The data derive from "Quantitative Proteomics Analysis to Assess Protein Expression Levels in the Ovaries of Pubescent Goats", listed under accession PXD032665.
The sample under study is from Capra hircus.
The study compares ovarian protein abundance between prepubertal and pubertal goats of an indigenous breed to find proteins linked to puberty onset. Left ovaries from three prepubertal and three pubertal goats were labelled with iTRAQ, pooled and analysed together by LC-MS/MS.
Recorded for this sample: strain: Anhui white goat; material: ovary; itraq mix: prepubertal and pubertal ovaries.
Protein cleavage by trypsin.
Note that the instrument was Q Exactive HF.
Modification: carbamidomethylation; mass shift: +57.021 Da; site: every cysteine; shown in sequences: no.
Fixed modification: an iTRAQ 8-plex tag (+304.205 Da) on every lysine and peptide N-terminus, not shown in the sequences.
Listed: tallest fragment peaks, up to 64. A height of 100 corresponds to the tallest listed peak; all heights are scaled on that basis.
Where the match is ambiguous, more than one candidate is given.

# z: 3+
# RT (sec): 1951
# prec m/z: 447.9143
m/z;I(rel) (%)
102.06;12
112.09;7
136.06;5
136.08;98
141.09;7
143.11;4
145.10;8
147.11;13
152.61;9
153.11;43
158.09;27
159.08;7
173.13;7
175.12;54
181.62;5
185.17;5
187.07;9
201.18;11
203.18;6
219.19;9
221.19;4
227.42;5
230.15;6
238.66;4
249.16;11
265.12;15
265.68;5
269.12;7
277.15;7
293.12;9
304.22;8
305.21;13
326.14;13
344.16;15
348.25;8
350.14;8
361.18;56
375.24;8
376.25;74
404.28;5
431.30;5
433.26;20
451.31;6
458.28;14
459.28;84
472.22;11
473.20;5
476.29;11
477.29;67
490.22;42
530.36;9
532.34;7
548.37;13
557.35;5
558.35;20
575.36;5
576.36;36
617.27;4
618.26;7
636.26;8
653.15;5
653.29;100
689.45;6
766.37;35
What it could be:
* ATVIYEGER, 99%
Monoisotopic mass: 1340.7243 Da
Share of listed intensity explained: 72%
Source protein: Beta-2-glycoprotein 1 (APOH, A0A452FXZ3)
Protein's organism: Capra hircus
Precursor neutral mass: 1340.721 Da
Order not shown by the fragments: G7-E8
Marked peaks:
ion	m/z
y5	653.29
imm. Y	136.08
b2-H2O	459.28
b1	376.25
b2	477.29
y3	361.18
y1	175.12
y4	490.22
b3	576.36
y6	766.37
y1-NH3	158.09
b3-H2O	558.35
y3-NH3	344.16
whole tag	305.21
a3	548.37
imm. E	102.06
internal IY-CO	249.16
y4-H2O	472.22
internal EG	187.07
y5-NH3	636.26
a1	348.25
internal YEG	350.14
internal EG-CO	159.08
imm. R-NH3	112.09
internal IY	277.15
b4	689.45
y4-NH3	473.20